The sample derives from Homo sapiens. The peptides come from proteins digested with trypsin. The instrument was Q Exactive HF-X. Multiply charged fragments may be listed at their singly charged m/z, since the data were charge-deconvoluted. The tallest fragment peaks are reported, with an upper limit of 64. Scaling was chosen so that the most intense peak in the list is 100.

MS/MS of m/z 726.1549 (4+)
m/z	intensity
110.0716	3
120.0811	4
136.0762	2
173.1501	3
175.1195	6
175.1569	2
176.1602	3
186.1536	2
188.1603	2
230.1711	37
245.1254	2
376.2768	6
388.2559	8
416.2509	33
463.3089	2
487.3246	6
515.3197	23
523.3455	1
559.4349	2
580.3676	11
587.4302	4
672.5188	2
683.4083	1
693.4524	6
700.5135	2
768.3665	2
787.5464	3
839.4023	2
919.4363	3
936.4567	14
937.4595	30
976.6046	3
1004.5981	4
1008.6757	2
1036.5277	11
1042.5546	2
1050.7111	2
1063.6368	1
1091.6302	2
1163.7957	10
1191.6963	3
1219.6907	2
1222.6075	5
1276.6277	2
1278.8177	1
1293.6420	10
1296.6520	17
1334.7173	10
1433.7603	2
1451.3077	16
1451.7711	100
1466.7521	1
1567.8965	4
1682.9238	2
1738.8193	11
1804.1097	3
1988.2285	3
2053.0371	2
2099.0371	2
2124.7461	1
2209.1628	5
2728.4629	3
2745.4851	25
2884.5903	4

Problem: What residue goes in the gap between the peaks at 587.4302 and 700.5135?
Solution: A gap of 113.0833 fits leucine or isoleucine (L/I), residue mass 113.0841.

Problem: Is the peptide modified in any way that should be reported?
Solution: Yes, the peptide is modified: a TMT 6/10/11-plex tag on the N-terminus, a TMT 6/10/11-plex tag on K1, carbamidomethylation on C5, carbamidomethylation on C9, a TMT 6/10/11-plex tag on K13 and a TMT 6/10/11-plex tag on K17.

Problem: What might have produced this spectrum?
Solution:
- (tmt)-K(tmt)LSGC(cam)SQDC(cam)EDLK(tmt)IGFK(tmt): very high

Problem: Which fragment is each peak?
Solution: [(376.2768, "y1+"), (523.3455, "y2+"), (580.3676, "y3+"), (693.4524, "y4+"), (1050.7111, "y5+"), (1163.7957, "y6+"), (1278.8177, "y7+"), (1567.8965, "y9+"), (1682.9238, "y10+"), (587.4302, "b1+"), (700.5135, "b2+"), (787.5464, "b3+"), (1004.5981, "b5+"), (1091.6302, "b6+"), (1219.6907, "b7+"), (1334.7173, "b8+"), (1738.8193, "b11+"), (2209.1628, "b13+"), (559.4349, "a1+"), (672.5188, "a2+"), (976.6046, "a5+"), (1063.6368, "a6+"), (1191.6963, "a7+"), (1451.3077, "precursor++"), (120.0811, "imm F"), (230.1711, "intact tag")]

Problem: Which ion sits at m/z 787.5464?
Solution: It is b3+ at m/z 787.5464: the first 3 residues (KLS), charge 1+.

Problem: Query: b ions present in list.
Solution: b1, b2, b3, b5, b6, b7, b8, b11 and b13.